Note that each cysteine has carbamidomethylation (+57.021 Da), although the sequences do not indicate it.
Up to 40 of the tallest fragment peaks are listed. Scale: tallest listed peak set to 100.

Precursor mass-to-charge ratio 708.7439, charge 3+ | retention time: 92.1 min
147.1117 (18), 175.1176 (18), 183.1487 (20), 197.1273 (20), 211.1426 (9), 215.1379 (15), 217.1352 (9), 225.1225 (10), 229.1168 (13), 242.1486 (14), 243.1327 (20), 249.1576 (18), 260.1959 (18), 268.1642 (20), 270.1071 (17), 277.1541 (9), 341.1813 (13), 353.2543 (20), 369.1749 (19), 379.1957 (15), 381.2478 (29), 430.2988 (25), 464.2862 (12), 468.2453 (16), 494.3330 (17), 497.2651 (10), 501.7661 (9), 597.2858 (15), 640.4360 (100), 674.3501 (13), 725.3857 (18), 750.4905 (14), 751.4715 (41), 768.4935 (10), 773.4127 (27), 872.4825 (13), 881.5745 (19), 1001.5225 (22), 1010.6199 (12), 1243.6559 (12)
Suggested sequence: YLKPGDVVELEIQPIGILK - 99%
Modified residues: none
Chemical formula: C100H166N22O28
Monoisotopic mass: 2123.2242 Da
Error: -6.7 ppm
Bonds covered: 12 of 18
From protein: Putative Fumarylacetoacetase (NITMOv2_0062, A0A0K2G6M8)
Position in protein: 302-320
Measured neutral mass: 2123.210 Da
Labelled peaks:
147.1117,y1
183.1487,PI-CO internal
211.1426,PI internal
215.1379,EL-CO internal
225.1225,EL-H2O internal
229.1168,VE internal
242.1486,IQ internal
243.1327,EL internal
249.1576,a2
260.1959,y2
268.1642,PIG internal
270.1071,PGD internal
277.1541,b2
369.1749,PGDV internal
381.2478,PIGI internal
430.2988,y4
468.2453,EIQP internal
494.3330,PIGIL internal
597.2858,PGDVVE internal
640.4360,y6
674.3501,b6
751.4715,y7-NH3
768.4935,y7
773.4127,b7
872.4825,b8
881.5745,y8
1001.5225,b9
1010.6199,y9
1243.6559,b11

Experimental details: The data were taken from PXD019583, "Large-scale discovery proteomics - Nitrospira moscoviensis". The biological source of the sample is Nitrospira moscoviensis. The sample: run type: fraction series; strain: M-1; genome: NZ_CP011801.1; material: cells; medium: NOB mineral salts medium with nitrite; setting: membrane bioreactor, steady state; extract: soluble protein fraction, high pH reversed-phase fractionated; fraction: high pH fraction 6. The protein sample was treated with trypsin for digestion. Note that the instrument was Q Exactive.